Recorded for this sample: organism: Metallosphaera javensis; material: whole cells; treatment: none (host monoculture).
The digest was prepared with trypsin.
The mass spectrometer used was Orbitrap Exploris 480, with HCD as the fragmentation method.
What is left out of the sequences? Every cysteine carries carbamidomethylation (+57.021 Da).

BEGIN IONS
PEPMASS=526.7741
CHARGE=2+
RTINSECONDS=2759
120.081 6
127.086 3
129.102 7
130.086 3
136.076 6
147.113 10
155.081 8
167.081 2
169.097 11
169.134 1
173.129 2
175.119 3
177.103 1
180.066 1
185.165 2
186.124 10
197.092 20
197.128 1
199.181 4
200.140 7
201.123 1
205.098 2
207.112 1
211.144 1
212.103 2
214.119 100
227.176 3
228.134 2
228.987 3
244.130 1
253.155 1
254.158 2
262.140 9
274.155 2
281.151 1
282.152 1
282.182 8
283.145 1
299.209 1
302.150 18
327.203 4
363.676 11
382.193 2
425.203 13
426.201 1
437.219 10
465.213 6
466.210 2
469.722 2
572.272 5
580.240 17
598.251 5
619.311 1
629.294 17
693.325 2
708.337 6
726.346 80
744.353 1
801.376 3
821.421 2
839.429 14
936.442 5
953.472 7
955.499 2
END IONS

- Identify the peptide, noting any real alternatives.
  VNLPGFYDK (prob. 0.99)

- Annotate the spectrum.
  F immonium 120.081, internal PG-28 127.086, y1-18 129.102, y1-17 130.086, Y immonium 136.076, y1 147.113, internal PG 155.081, internal GF-28 177.103, a2 186.124, b2-17 197.092, internal NL-28 200.140, internal GF 205.098, internal LP 211.144, b2 214.119, internal NL 228.134, y2-18 244.130, y2 262.140, a3 299.209, internal PGF 302.150, b3 327.203, y6(2+) 363.676, y3 425.203, internal PGFY 465.213, y4 572.272, internal PGFYD 580.240, y5 629.294, y6-18 708.337, y6 726.346, y7-18 821.421, y7 839.429, y8-17 936.442, y8 953.472

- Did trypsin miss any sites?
  No missed sites.